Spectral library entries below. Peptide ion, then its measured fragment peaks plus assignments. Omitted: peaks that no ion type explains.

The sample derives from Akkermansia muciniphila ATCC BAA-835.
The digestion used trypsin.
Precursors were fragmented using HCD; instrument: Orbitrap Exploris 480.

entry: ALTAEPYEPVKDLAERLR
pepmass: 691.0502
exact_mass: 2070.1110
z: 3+
m_z: [793.438,944.002,893.479,598.859,857.960,157.133,185.128,848.954,173.092,784.927,757.468,268.165,286.176,744.910,339.203,663.380,302.134,175.119,145.097,935.490,390.165,468.245,201.087,1196.721,379.240,357.215,440.249,102.055,784.428,261.122,136.075,233.129,884.972,486.257,215.139,654.377,685.375,458.260,872.491,444.304,884.469]
I: [100,28,20,17,16,15,11,9,7,7,7,6,6,6,5,5,4,4,4,3,3,3,2,2,2,2,2,2,2,2,2,2,2,2,1,1,1,1,1,1,1]
ion: ["y13^2","y16^2","y15^2","y10^2","y14^2","a2","b2","y14-H2O^2","int(TA)","y13-NH3^2","y6","b3-H2O","b3","y12^2","b4-H2O","y11^2","int(TAE)","y1","int(TA-CO)","y16-NH3^2","int(EPY)","b5-H2O","int(AE)","y10","y6^2","b4","int(PVKD)","immonium E","y13-H2O^2","int(PY)","immonium Y","int(PY-CO)","y15-NH3^2","b5","int(LT)","y11-H2O^2","precursor-NH3^3","a5","y7","y3","y15-H2O^2"]
Certainty: 90%

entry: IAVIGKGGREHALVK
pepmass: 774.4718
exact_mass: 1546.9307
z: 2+
m_z: [701.421,652.387,651.885,284.197,1151.667,185.129,129.102,966.557,632.879,595.346,682.413,1264.752,147.113,157.133,1118.648,576.335,430.304,717.932,559.825,246.180,359.263,397.278,567.356,341.216]
I: [100,90,87,75,65,64,45,41,36,35,30,25,24,22,22,21,19,19,18,17,14,11,10,9]
ion: ["b14^2","b13^2 M+1","b13^2","b3","y11","b2","y1-H2O","y9","y12^2","b12^2","y13^2","y12","y1","a2","b11","y11^2","y4","y14^2","b11^2","y2","y3","b4","y5","int(AVIG)"]
Certainty: 99%